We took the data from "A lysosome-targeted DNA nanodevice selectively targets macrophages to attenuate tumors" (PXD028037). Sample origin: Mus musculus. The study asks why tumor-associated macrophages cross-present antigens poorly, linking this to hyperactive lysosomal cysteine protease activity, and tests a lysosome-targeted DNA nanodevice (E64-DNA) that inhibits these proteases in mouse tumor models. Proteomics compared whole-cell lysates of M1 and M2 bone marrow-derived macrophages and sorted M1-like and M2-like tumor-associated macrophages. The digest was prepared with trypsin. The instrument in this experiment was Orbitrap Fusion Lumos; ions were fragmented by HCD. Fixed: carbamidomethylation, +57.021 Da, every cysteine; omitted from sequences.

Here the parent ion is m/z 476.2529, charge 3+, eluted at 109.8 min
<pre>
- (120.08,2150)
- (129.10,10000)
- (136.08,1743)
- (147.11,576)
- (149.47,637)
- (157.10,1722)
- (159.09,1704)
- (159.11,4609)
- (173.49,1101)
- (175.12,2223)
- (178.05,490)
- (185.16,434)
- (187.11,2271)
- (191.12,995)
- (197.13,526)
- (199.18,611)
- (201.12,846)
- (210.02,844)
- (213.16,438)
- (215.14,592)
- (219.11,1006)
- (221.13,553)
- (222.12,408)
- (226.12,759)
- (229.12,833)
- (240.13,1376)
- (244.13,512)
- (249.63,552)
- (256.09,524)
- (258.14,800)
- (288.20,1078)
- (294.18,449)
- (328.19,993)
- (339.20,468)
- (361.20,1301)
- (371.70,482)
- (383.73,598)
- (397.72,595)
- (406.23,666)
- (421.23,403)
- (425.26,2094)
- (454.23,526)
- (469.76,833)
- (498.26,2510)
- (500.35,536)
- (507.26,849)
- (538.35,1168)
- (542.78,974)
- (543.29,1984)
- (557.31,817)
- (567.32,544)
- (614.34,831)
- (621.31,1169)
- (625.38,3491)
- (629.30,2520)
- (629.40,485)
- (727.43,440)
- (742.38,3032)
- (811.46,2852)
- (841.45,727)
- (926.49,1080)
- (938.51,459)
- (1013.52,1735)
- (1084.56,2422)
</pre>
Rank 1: GVSVASDWSIHLR
ID confidence: 0.99
Other contenders: -
PTMs: none | Calculated mass: 1425.7365 Da | Error: +0.3 ppm | Bonds covered: 11 of 12 | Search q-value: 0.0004 | Source protein: Neutral alpha-glucosidase AB (Ganab, Q8BHN3) | Position in protein: 932-944 | Order not fixed by the main ion series: G1-V2
Annotation: {"y1": 175.12, "y2": 288.20, "y3": 425.26, "y4": 538.35, "y5": 625.38, "y6": 811.46, "y6^2": 406.23, "y7": 926.49, "y8": 1013.52, "y8^2": 507.26, "y9": 1084.56, "y9^2": 542.78, "b2": 157.10, "b3": 244.13, "y6-17^2": 397.72, "y8-18^2": 498.26, "b3-18": 226.12, "a2": 129.10, "internal-VS-28": 159.11, "internal-VS": 187.11, "internal-SI": 201.12, "internal-SVA-18": 240.13, "internal-SVA": 258.14, "immonium W": 159.09}